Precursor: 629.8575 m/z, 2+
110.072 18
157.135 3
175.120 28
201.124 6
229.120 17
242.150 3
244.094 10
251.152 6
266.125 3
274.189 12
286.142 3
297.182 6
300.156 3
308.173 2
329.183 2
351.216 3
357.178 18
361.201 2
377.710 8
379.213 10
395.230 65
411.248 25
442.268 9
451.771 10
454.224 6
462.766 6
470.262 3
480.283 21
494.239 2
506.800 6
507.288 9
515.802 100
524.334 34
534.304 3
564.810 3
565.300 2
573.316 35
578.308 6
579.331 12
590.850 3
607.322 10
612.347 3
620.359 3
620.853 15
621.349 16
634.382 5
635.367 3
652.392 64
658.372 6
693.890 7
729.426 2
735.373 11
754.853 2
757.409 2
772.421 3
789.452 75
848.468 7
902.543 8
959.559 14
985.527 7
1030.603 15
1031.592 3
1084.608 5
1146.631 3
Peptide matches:
  LDAGLHQLHVR (0.99)
Modified residues: none
Formula: C55H91N19O15
Calculated monoisotopic mass: 1257.6942 Da
Precursor mass error: +5.0 ppm
Share of listed intensity explained: 86%
Bond coverage: 10 of 10
Source protein: C-type lectin domain family 11 member A (CLEC11A, Q9Y240)
Residues: 118-128
Organism: Homo sapiens
Order not shown by the fragments: none
Peak annotations:
515.802,y9²⁺
789.452,y6
395.230,y6²⁺
652.392,y5
573.316,y10²⁺
524.334,y4
175.120,y1
411.248,y3
480.283,y8²⁺
110.072,immonium H
357.178,b4
229.120,b2
621.349,precursor-NH3²⁺
620.853,precursor-H2O²⁺
1030.603,y9
959.559,y8
274.189,y2
579.331,a6
379.213,LHQ internal
451.771,y7²⁺
244.094,DAG internal
607.322,b6
507.288,y9-NH3²⁺
442.268,a5
902.543,y7
985.527,b9
848.468,b8
251.152,LH internal
201.124,a2
242.150,QL internal
266.125,HQ internal
772.421,y6-NH3
635.367,y5-NH3
470.262,b5
300.156,b3
329.183,a4
308.173,GLH internal

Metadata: The sample comes from Homo sapiens. Ions fragmented via HCD.